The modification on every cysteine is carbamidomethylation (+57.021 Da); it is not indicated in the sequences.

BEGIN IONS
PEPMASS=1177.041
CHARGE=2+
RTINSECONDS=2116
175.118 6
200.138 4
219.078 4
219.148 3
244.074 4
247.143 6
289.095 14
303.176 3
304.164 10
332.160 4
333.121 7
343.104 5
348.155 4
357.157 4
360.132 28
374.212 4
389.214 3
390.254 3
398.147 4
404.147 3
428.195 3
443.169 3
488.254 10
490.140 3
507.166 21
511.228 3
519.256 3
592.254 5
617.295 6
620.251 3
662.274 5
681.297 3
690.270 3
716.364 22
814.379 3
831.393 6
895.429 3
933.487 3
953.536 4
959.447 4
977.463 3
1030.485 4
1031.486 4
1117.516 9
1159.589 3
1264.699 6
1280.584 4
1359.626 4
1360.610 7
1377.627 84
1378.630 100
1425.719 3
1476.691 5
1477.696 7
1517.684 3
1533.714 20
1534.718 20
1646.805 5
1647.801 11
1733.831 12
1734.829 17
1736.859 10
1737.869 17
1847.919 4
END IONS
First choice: (carb)-MNAM(ox)ISLGVPYSAQDVENAQR
Confidence: 85%
Mods: carbamylation on the N-terminus and oxidation on M4; Chemical formula: C97H157N29O35S2; Monoisotopic mass: 2352.0838 Da; Intensity explained: 78%; Bonds covered: 19 of 20
Annotation:
1378.63,y12 13C
1377.63,y12
360.13,b3
716.36,y6
507.17,b4
1534.72,y14 13C
1533.71,y14
1734.83,y16 13C
289.10,b2
1733.83,y16
488.25,y4
1117.52,y10
1360.61,y12-NH3
333.12,NAM(ox) internal
1477.70,y13 13C
175.12,y1
831.39,y7
617.30,y5
592.25,a5
1476.69,y13
1646.81,y15
662.27,PYSAQD internal
343.10,b3-NH3
1031.49,y9 13C
374.21,y3
959.45,y8
219.08,AM(ox) internal
1030.49,y9
1359.63,y12-H2O
348.16,M(ox)IS internal
1280.58,y11
332.16,AM(ox)I internal
490.14,b4-NH3
303.18,y2
620.25,b5
443.17,b4-CH4SO

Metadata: Organism of origin: Flavobacterium johnsoniae UW101. Experimental condition: strain: UW101; material: soluble fraction; extract: SDS-PAGE gel bands, trypsin digest. Cleaved with trypsin. Acquisition instrument: Orbitrap Fusion Lumos.